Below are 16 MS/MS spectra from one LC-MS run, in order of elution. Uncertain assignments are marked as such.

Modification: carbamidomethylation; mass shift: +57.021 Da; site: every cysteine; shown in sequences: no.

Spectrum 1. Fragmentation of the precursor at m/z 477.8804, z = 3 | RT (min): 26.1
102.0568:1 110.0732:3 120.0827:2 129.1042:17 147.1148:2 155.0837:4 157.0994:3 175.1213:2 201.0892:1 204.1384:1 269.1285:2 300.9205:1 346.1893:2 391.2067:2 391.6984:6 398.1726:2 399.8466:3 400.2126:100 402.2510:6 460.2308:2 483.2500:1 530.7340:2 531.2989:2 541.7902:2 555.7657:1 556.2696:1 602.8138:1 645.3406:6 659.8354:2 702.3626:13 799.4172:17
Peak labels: 175.12 -> y1 +R; 346.19 -> y3 +GN; 483.25 -> y4 +H; 530.73 -> y9²⁺; 110.07 -> imm. H; 120.08 -> imm. F
Rank 1: FSHGDFEEHGNR, probability 0.65
Measured neutral mass: 1430.619 Da

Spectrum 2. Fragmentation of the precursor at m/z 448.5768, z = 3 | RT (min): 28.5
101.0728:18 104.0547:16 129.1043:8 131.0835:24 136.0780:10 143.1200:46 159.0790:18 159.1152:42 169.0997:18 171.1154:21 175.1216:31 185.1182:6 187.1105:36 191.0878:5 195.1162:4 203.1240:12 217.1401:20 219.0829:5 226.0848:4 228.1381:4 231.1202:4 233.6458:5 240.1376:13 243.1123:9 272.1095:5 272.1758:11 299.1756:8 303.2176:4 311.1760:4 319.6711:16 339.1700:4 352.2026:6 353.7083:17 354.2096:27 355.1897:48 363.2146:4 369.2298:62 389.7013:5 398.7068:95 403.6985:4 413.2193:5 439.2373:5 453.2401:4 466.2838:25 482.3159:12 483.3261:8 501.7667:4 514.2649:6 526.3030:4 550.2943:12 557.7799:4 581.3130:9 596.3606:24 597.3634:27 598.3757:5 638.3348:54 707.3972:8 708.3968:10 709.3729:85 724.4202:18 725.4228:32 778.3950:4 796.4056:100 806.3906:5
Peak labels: none
Rank 1: no reliable match
Measured neutral mass: 1342.709 Da

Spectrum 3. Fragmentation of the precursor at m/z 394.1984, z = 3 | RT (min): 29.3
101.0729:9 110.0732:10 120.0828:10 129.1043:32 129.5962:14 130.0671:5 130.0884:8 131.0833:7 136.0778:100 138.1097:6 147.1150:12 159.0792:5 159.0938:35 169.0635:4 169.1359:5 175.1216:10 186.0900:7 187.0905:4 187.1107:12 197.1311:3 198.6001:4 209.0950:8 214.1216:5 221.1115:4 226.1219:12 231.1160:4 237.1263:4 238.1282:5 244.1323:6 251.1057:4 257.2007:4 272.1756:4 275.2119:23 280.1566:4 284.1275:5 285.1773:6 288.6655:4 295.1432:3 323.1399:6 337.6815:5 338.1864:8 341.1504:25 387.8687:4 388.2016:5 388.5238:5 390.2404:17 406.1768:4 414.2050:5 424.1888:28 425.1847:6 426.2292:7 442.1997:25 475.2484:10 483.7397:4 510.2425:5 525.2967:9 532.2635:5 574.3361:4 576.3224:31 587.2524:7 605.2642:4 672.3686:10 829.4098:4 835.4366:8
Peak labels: 147.12 -> y1 +K; 275.21 -> y2 +K; 138.11 -> y2²⁺; 390.24 -> y3 +D; 576.32 -> y4 +W; 288.67 -> y4²⁺; 226.12 -> b2 +KN[Ammonia-loss]; 341.15 -> b3 +D; 442.20 -> b4 +T; 605.26 -> b5 +Y; 129.10 -> y1-H2O; 130.09 -> y1-NH3; 257.20 -> y2-H2O; 129.60 -> y2-NH3²⁺; 187.11 -> y3-NH3²⁺; 209.10 -> b2-NH3; 323.14 -> b3-H2O; 424.19 -> b4-H2O; 587.25 -> b5-H2O; 414.21 -> a4; 388.52 -> parent-NH3³⁺; 244.13 -> DK internal; 136.08 -> imm. Y; 159.09 -> imm. W
Rank 1: KN[Ammonia-loss]DTYWDKK, probability 0.75
Measured neutral mass: 1179.573 Da

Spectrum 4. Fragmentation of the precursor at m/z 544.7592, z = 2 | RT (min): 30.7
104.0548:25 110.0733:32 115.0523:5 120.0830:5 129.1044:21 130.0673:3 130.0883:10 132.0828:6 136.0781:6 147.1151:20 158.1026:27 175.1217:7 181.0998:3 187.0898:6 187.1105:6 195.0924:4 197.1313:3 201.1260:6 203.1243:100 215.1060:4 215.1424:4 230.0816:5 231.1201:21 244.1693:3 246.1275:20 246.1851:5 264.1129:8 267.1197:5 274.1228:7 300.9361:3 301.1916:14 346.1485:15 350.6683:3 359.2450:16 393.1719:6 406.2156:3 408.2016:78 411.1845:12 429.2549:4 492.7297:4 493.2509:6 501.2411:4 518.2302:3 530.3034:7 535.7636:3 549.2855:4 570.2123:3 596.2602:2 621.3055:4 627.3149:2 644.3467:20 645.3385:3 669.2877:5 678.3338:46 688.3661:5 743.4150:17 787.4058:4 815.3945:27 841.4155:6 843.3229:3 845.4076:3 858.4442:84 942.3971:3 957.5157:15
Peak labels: 147.12 -> y1 +K; 246.19 -> y2 +V; 406.22 -> y3 +C; 493.25 -> y4 +S; 621.31 -> y5 +Q; 678.33 -> y6 +G; 815.39 -> y7 +H; 408.20 -> y7²⁺; 501.24 -> y8²⁺ +W; 274.12 -> b2 +SW; 411.18 -> b3 +H; 596.26 -> b5 +GQ; 843.32 -> b7 +SC; 942.40 -> b8 +V; 129.10 -> y1-H2O; 130.09 -> y1-NH3; 492.73 -> y8-NH3²⁺; 393.17 -> b3-H2O; 246.13 -> a2; 110.07 -> imm. H
Rank 1: SWHGQSCVK, probability 0.99
Molecular formula: C46H69N15O14S | Explained intensity: 38% | Bond coverage: 8 of 8 | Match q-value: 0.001 | Measured neutral mass: 1087.504 Da

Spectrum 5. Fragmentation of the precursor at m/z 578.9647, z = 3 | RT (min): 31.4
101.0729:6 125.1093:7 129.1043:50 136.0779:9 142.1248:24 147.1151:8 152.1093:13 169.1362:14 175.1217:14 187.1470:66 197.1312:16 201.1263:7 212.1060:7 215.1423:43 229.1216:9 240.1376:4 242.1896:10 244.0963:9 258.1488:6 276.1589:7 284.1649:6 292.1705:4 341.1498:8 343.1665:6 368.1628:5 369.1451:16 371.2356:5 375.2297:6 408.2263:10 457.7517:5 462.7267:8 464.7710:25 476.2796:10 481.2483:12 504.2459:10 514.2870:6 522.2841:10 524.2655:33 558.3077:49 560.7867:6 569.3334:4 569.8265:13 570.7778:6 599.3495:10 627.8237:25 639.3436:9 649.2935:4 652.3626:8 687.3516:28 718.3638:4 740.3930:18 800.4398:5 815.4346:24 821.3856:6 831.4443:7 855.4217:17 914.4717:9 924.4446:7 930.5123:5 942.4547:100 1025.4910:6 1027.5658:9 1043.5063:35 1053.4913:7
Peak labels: 175.12 -> y1 +R; 524.27 -> y4 +PHD; 652.36 -> y5 +K; 815.43 -> y6 +Y; 457.75 -> y7²⁺ +V; 627.82 -> y10²⁺ +PNE; 368.16 -> b3 +QE[Dehydrated]Q; 481.25 -> b4 +I; 821.39 -> b7 +PNE; 570.78 -> y9-NH3²⁺; 101.07 -> a1; 212.11 -> a2; 136.08 -> imm. Y
Rank 1: QE[Dehydrated]QIPNEVYKPHDR, probability 0.70 or QEQIPNE[Dehydrated]VYKPHDR, probability 0.05
Measured neutral mass: 1733.872 Da

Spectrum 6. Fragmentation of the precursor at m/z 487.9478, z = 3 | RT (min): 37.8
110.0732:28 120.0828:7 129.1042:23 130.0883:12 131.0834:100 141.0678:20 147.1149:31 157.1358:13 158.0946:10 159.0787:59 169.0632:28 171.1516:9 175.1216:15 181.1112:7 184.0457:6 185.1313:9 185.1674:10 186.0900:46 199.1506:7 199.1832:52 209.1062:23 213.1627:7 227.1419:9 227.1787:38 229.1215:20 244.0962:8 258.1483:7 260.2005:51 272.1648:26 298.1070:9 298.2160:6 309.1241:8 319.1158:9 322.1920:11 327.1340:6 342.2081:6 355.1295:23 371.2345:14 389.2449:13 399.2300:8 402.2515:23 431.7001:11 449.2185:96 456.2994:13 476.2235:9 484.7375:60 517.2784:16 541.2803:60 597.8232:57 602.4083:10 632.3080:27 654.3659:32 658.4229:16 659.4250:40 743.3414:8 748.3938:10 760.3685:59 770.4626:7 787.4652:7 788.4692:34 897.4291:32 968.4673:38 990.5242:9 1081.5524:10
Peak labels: none
Rank 1: no reliable match
Measured neutral mass: 1460.822 Da

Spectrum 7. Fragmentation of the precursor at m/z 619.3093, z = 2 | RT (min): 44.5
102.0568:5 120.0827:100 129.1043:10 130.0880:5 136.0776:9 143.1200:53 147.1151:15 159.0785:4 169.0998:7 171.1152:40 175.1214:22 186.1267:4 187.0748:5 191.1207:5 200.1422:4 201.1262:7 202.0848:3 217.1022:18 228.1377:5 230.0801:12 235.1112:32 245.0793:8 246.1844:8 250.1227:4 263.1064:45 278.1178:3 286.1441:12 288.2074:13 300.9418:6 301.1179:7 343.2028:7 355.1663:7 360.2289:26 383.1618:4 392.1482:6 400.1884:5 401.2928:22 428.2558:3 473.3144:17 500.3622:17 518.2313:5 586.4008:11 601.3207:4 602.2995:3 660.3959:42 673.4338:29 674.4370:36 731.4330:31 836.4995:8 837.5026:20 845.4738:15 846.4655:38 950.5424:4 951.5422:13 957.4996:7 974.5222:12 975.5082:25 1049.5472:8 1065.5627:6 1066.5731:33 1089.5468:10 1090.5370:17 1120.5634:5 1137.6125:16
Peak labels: 175.12 -> y1 +R; 288.21 -> y2 +I; 401.29 -> y3 +I; 500.36 -> y4 +V; 660.40 -> y5 +C; 731.43 -> y6 +A; 846.47 -> y7 +N[Deamidated]; 975.51 -> y8 +E; 1090.54 -> y9 +D; 263.11 -> b2 +FD; 392.15 -> b3 +E; 957.50 -> y8-H2O; 235.11 -> a2; 159.08 -> N[Deamidated]A-CO internal; 187.07 -> N[Deamidated]A internal; 245.08 -> DE internal; 102.06 -> imm. E; 120.08 -> imm. F
Rank 1: FDEN[Deamidated]ACVIIR, probability 0.98
Molecular formula: C53H84N14O18S | Explained intensity: 45% | Bond coverage: 9 of 9 | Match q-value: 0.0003 | Measured neutral mass: 1236.604 Da

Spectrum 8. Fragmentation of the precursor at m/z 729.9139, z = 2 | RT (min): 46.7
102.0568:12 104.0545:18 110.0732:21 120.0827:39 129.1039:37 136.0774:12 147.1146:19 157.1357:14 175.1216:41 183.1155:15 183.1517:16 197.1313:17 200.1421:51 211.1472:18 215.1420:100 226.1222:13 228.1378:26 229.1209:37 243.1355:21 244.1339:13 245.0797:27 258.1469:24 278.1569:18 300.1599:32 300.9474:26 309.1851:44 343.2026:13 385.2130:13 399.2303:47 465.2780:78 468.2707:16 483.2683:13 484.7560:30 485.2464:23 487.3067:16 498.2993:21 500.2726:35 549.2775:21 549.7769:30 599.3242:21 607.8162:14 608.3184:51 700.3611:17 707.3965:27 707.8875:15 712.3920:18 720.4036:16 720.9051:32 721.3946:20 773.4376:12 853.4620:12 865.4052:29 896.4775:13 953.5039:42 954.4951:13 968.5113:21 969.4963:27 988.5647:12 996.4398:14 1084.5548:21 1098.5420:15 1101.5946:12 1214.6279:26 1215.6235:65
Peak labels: 175.12 -> y1 +R; 465.28 -> y8²⁺; 1101.59 -> y10 +GD; 258.15 -> b3 +GVT; 468.27 -> y4-NH3; 700.36 -> y6-NH3; 1084.55 -> y10-NH3; 129.10 -> a2; 720.40 -> parent-H2O²⁺; 104.05 -> imm. M; 720.91 -> parent-H2O²⁺ iso1
Rank 1: GVTVGDLVTMPGRR selected as M+1, probability 0.50
Measured neutral mass: 1457.813 Da (M+1 peak)

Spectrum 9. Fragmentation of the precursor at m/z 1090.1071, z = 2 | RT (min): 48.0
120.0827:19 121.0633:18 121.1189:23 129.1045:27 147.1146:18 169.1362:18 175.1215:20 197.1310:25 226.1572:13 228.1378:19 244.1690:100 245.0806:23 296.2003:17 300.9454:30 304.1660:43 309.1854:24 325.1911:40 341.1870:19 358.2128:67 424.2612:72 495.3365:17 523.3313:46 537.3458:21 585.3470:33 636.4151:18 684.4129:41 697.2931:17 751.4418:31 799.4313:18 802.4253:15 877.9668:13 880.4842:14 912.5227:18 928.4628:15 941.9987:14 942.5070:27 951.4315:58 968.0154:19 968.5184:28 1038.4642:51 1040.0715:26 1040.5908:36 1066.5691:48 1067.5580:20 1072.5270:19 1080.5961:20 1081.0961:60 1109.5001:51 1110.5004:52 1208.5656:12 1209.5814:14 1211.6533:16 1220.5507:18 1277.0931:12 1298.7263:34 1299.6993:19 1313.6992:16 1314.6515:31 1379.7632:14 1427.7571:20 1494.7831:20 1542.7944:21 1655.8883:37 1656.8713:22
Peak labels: 147.11 -> y1 +K; 244.17 -> y2 +P; 358.21 -> y3 +N; 585.35 -> y5 +NI; 684.41 -> y6 +V; 799.43 -> y7 +D; 912.52 -> y8 +L; 1298.73 -> y12; 1427.76 -> y13 +E; 1542.79 -> y14 +D; 1655.89 -> y15 +L; 877.97 -> y16²⁺ +V; 942.00 -> y17²⁺ +Q; 1040.07 -> y19²⁺ +PV; 197.13 -> b2 +VP; 296.20 -> b3 +V; 424.26 -> b4 +Q; 523.33 -> b5 +V; 636.42 -> b6 +L; 751.44 -> b7 +D; 880.48 -> b8 +E; 1379.76 -> b13; 1494.78 -> b14 +D; 968.02 -> b18²⁺; 129.10 -> y1-H2O; 226.16 -> y2-H2O; 341.19 -> y3-NH3; 169.14 -> a2; 495.34 -> a5; 1080.60 -> parent-H2O²⁺; 1081.10 -> parent-NH3²⁺; 228.14 -> VQ internal; 245.08 -> DE internal; 325.19 -> PVQ internal; 537.35 -> PVQVL internal; 942.51 -> y17²⁺ iso1; 968.52 -> b18²⁺ iso1
Rank 1: VPVQVLDESGNKLDVNINPK selected as M+1, probability 0.99
Molecular formula: C95H160N26O32 | Explained intensity: 60% | Bond coverage: 15 of 19 | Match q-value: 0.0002 | Measured neutral mass: 2178.200 Da (M+1 peak)

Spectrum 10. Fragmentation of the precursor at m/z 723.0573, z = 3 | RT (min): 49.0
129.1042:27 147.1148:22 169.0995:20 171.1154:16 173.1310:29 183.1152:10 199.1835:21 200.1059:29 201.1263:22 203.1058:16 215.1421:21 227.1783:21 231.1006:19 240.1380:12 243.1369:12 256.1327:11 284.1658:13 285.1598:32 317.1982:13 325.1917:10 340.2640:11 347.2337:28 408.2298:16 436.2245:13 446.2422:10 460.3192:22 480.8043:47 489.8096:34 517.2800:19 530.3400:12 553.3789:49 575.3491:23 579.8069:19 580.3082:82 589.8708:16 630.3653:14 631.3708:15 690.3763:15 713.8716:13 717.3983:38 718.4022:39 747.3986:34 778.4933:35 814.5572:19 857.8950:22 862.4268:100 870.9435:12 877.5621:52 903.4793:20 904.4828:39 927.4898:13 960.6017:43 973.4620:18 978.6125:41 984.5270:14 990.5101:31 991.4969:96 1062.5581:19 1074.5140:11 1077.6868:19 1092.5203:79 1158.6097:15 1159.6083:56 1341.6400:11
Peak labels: none
Rank 1: none found
Measured neutral mass: 2166.150 Da

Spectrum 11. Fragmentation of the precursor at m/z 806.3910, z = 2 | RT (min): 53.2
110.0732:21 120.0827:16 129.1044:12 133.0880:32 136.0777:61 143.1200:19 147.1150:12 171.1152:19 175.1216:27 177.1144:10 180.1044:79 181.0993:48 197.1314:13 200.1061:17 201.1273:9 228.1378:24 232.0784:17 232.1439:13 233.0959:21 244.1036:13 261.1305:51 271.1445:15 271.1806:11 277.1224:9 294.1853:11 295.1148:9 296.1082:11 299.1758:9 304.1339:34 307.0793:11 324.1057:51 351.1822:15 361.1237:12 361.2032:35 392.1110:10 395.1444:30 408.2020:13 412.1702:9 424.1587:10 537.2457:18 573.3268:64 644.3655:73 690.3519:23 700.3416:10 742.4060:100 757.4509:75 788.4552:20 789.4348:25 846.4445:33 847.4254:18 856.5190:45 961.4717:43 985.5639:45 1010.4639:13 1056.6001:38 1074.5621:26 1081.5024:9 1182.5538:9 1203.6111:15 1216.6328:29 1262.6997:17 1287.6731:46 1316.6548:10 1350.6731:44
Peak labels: 175.12 -> y1 +R; 232.14 -> y2 +G; 573.33 -> y5 +PLM; 644.37 -> y6 +A; 757.45 -> y7 +I; 856.52 -> y8 +V; 985.56 -> y9 +E; 1056.60 -> y10 +A; 1216.63 -> y11 +C; 1287.67 -> y12 +A; 324.11 -> b2 +YC; 395.14 -> b3 +A; 296.11 -> a2; 361.12 -> CAE internal; 392.11 -> CAC internal; 136.08 -> imm. Y
Rank 1: YCACAEVIAPLMGR selected as M+1, probability 0.99
Molecular formula: C68H111N19O20S3 | Explained intensity: 37% | Bond coverage: 10 of 13 | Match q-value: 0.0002 | Measured neutral mass: 1610.767 Da (M+1 peak)

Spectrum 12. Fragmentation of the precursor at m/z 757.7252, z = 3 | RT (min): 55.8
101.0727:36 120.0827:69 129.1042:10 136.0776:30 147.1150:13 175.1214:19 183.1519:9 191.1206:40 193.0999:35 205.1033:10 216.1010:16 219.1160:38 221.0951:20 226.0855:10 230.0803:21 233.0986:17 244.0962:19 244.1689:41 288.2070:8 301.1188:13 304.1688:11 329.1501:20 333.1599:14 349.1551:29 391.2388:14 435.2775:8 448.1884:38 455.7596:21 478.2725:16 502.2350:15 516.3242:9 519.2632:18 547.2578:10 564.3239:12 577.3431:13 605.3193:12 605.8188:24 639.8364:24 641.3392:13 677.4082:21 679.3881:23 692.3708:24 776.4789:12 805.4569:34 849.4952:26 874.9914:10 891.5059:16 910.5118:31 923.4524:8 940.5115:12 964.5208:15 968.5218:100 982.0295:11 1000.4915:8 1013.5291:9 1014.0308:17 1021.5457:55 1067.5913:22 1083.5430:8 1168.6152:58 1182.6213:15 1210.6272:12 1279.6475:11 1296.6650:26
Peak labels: 175.12 -> y1 +R; 288.21 -> y2 +I; 435.28 -> y3 +F; 564.32 -> y4 +E; 677.41 -> y5 +L; 776.48 -> y6 +V; 891.51 -> y7 +D; 1013.53 -> y16²⁺; 244.10 -> b2 +NE; 226.09 -> b2-H2O; 216.10 -> a2; 101.07 -> imm. Q; 120.08 -> imm. F; 136.08 -> imm. Y; 1014.03 -> y16²⁺ iso1
Rank 1: NEMM[Oxidation]YRPVVNQDVLEFIR selected as M+2, probability 0.55 or NEM[Oxidation]MYRPVVN[Deamidated]QDVLEFIR selected as M+1, probability 0.15 or NEM[Oxidation]MYRPVVNQDVLEFIR selected as M+2, probability 0.15
Source protein: tRNA 5-hydroxyuridine methyltransferase (trmR, A0A2R7ZVR2) | Residues: 4-21 | Measured neutral mass: 2270.154 Da (M+2 peak)

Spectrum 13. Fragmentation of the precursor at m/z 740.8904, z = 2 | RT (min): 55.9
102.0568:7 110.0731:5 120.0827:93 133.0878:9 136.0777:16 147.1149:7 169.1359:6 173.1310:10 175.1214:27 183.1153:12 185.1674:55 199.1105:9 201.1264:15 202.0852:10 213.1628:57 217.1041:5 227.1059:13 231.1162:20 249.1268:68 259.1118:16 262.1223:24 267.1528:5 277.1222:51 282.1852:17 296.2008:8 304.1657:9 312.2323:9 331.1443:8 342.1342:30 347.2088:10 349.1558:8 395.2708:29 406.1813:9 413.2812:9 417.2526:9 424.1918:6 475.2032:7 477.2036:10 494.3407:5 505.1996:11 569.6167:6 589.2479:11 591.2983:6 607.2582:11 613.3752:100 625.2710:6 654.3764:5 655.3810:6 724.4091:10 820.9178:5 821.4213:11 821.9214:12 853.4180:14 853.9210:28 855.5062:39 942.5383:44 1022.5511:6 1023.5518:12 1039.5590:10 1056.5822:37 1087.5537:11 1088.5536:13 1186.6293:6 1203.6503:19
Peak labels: 175.12 -> y1 +R; 304.17 -> y2 +E; 417.25 -> y3 +L; 613.38 -> y5 +PV; 855.51 -> y7 +IE; 942.54 -> y8 +S; 1056.58 -> y9 +N; 1203.65 -> y10 +F; 277.12 -> b2 +EF; 424.19 -> b3 +F; 625.27 -> b5 +NS; 724.41 -> y6-H2O; 1039.56 -> y9-NH3; 1186.63 -> y10-NH3; 259.11 -> b2-H2O; 406.18 -> b3-H2O; 607.26 -> b5-H2O; 102.06 -> a1; 249.13 -> a2; 173.13 -> SI-CO internal; 183.12 -> SI-H2O internal; 185.17 -> VL-CO internal; 199.11 -> EP-CO internal; 201.13 -> SI internal; 202.09 -> NS internal; 213.16 -> VL internal; 227.11 -> EP internal; 262.12 -> FN internal; 331.14 -> FNS-H2O internal; 349.16 -> FNS internal; 120.08 -> imm. F
Rank 1: EFFNSIEPVLER selected as M+1, probability 0.99
Molecular formula: C68H102N16O21 | Explained intensity: 69% | Bond coverage: 8 of 11 | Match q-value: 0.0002 | Measured neutral mass: 1479.766 Da (M+1 peak)

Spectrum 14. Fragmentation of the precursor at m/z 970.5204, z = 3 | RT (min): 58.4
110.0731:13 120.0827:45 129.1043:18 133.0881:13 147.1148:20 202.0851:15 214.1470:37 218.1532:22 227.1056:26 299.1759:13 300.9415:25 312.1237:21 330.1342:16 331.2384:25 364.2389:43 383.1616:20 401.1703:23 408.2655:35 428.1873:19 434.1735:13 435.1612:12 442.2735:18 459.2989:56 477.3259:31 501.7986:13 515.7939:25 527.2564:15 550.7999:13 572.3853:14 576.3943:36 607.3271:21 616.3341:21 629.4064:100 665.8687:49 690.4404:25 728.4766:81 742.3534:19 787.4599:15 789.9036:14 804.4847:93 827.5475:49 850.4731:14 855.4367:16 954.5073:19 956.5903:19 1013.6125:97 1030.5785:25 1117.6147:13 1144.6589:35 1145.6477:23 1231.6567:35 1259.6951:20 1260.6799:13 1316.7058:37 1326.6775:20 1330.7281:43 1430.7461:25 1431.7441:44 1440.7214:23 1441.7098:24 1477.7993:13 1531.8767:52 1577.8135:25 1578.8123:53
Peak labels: 147.11 -> y1 +K; 218.15 -> y2 +A; 331.24 -> y3 +L; 459.30 -> y4 +Q; 572.39 -> y5 +I; 629.41 -> y6 +G; 728.48 -> y7 +V; 827.55 -> y8 +V; 956.59 -> y9 +E; 1013.61 -> y10 +G; 1144.66 -> y11 +M; 1316.71 -> y13 +GD; 1431.74 -> y14 +N[Deamidated]; 1578.81 -> y15 +F; 789.90 -> y15²⁺; 364.24 -> b3 +ILH; 477.33 -> b4 +L; 576.39 -> b5 +V; 690.44 -> b6 +N; 804.48 -> b7 +N; 1030.58 -> b9 +PE; 515.79 -> b9²⁺; 1117.61 -> b10 +S; 1231.66 -> b11 +N; 616.33 -> b11²⁺; 1330.73 -> b12 +V; 665.87 -> b12²⁺; 1477.80 -> b13 +F; 129.10 -> y1-H2O; 442.27 -> y4-NH3; 787.46 -> b7-NH3; 550.80 -> b10-NH3²⁺; 607.33 -> b11-H2O²⁺; 202.09 -> SN internal; 227.11 -> PE internal; 299.18 -> GIQ internal; 527.26 -> PESNV internal; 110.07 -> imm. H; 120.08 -> imm. F
Rank 1: ILHLVNNPESNVFN[Deamidated]GDMGEVVGIQLAK selected as M+1, probability 0.50 or ILHLVNNPESNVFNGDMGEVVGIQLAK selected as M+2, probability 0.40
Source protein: ATP-dependent RecD2 DNA helicase (recD2, A0AAW8RB25) | Residues: 624-650 | Measured neutral mass: 2908.539 Da (M+1 peak)

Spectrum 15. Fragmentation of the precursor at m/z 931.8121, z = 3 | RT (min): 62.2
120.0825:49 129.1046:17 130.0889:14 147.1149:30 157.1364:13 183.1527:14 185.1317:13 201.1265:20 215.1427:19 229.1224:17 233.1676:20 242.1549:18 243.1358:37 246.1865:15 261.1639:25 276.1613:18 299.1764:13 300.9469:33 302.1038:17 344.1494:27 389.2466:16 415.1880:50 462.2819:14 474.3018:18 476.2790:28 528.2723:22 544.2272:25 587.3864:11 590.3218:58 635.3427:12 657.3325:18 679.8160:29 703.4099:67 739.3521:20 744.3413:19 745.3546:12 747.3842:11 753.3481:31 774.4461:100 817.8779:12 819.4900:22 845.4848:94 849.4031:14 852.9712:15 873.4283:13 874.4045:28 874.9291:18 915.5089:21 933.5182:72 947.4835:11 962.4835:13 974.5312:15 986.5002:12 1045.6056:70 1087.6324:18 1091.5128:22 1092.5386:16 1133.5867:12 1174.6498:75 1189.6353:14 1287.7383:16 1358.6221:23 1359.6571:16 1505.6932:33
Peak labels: 147.11 -> y1 +K; 276.16 -> y2 +E; 389.25 -> y3 +L; 476.28 -> y4 +S; 590.32 -> y5 +N; 703.41 -> y6 +L; 774.45 -> y7 +A; 845.48 -> y8 +A; 1045.61 -> y10 +LS; 1174.65 -> y11 +E; 1287.74 -> y12 +I; 1189.64 -> y21²⁺; 229.12 -> b2 +ID; 344.15 -> b3 +D; 415.19 -> b4 +A; 528.27 -> b5 +L; 744.34 -> b7 +ES; 1358.62 -> b12; 679.82 -> b12²⁺; 1505.69 -> b13 +F; 753.35 -> b13²⁺; 874.40 -> b15²⁺ +IE; 129.10 -> y1-H2O; 130.09 -> y1-NH3; 201.13 -> a2; 157.14 -> AL-CO internal; 185.13 -> AL internal; 215.14 -> LE-CO internal; 233.17 -> FI-CO internal; 243.14 -> LE internal; 261.16 -> FI internal; 299.18 -> ALN internal; 302.10 -> DDA internal; 120.08 -> imm. F
Rank 1: IDDALESQNKEDFIELSAALNSLEK selected as M+1, probability 0.99
Molecular formula: C120H194N30O46 | Explained intensity: 67% | Bond coverage: 17 of 24 | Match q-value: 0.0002 | Source protein: UPF0302 protein CKN69_10440 (CKN69_10440, A0A7Z8G3L5) | Residues: 156-180 | Measured neutral mass: 2792.414 Da (M+1 peak)

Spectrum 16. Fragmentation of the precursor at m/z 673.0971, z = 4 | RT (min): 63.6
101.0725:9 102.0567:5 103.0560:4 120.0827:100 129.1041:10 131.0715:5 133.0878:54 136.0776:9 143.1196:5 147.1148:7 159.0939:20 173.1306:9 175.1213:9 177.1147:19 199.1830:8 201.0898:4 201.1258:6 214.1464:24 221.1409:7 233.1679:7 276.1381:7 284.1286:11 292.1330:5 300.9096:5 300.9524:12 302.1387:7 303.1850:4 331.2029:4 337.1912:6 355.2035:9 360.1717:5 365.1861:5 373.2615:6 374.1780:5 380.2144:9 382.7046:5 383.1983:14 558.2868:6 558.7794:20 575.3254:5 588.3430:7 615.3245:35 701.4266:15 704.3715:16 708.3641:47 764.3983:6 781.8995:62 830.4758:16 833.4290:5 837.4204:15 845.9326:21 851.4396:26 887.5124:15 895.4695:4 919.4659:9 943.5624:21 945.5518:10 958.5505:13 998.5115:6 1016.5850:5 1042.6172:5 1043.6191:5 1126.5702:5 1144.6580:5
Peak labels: 175.12 -> y1 +R; 373.26 -> y3 +VV; 380.21 -> y6²⁺ +DRD; 558.78 -> y9²⁺ +NQD; 615.32 -> y10²⁺ +L; 708.36 -> y11²⁺ +W; 781.90 -> y12²⁺ +F; 845.93 -> y13²⁺ +Q; 919.47 -> y14²⁺ +F; 331.20 -> b3 +KTT; 575.33 -> b5 +PF; 704.37 -> b6 +E; 851.44 -> b7 +F; 998.51 -> b8 +F; 1126.57 -> b9 +Q; 837.42 -> y13-NH3²⁺; 833.43 -> b7-H2O; 276.14 -> FQ internal; 374.18 -> PFE internal; 101.07 -> imm. Q; 102.06 -> imm. E; 120.08 -> imm. F; 159.09 -> imm. W
Rank 1: KTTPFEFFQFWLNQDDRDVVR selected as M+1, probability 0.99
Molecular formula: C125H178N32O35 | Explained intensity: 53% | Bond coverage: 12 of 20 | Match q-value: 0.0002 | Source protein: Tyrosine--tRNA ligase (tyrS, A0A2R8A3N8) | Residues: 245-265 | Measured neutral mass: 2688.359 Da (M+1 peak)

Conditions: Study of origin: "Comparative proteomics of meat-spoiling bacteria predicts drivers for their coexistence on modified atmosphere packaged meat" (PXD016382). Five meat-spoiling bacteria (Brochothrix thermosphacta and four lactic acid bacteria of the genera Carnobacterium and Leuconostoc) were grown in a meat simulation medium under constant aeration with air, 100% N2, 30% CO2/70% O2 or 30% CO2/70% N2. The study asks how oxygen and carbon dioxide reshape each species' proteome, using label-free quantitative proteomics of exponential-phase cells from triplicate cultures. Sample conditions: material: bacterial cells; medium: meat simulation medium; time: exponential growth phase. The protease used was trypsin. The instrument in this experiment was Q Exactive HF-X; ions were fragmented by HCD.